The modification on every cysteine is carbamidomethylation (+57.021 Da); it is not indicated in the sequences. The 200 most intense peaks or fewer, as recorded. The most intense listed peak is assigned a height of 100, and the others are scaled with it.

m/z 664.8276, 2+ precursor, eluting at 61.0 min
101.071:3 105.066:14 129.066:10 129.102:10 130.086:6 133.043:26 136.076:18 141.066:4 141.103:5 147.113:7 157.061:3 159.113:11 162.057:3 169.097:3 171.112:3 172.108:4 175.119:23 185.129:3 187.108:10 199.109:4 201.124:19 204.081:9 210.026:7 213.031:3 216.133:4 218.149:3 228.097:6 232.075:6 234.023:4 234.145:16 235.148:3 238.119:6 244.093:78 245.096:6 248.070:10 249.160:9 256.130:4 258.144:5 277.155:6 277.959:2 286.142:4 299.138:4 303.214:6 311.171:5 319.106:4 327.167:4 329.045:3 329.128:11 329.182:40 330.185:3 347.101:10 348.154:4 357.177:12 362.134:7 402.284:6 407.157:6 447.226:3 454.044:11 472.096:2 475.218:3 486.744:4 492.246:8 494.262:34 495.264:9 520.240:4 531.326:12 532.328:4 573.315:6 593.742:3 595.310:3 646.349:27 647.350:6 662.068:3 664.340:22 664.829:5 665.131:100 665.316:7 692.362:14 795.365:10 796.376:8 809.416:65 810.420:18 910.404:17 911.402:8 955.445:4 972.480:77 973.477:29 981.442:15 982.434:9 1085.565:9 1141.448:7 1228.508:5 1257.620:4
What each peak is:
244.093 b(3)
972.480 y(7)
809.416 y(6)
329.182 a(4)
973.477 y(7)+i
646.349 y(5)
175.119 y(1)
810.420 y(6)+i
136.076 imm(Y)
531.326 y(4)
357.177 b(4)
129.066 b(2)
1085.565 y(8)
249.160 internal-IY-CO
492.246 a(5)
303.214 y(2)
402.284 y(3)
277.155 internal-IY
245.096 b(3)+i
647.350 y(5)+i
664.829 precursor^2
955.445 y(7)-NH3
486.744 y(7)^2
520.240 b(5)
1257.620 y(10)
532.328 y(4)+i
286.142 internal-GDI
101.071 a(2)
330.185 a(4)+i
First choice: AGDIYYDEVKR
How sure: secure
Modified residues: none
Monoisotopic mass: 1327.6408 Da
From protein: Pentacotripeptide-repeat region of PRORP domain-containing protein (LtaPh_2904451, A0A640KL19)
Residues: 467-477
Species: Leishmania tarentolae
Measured neutral mass: 1327.641 Da

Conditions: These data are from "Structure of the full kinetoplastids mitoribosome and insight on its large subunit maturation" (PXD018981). Species listed for the study: Leishmania tarentolae and Trypanosoma cruzi cruzi. Peptides were produced with trypsin as the protease. MS instrument: Q Exactive.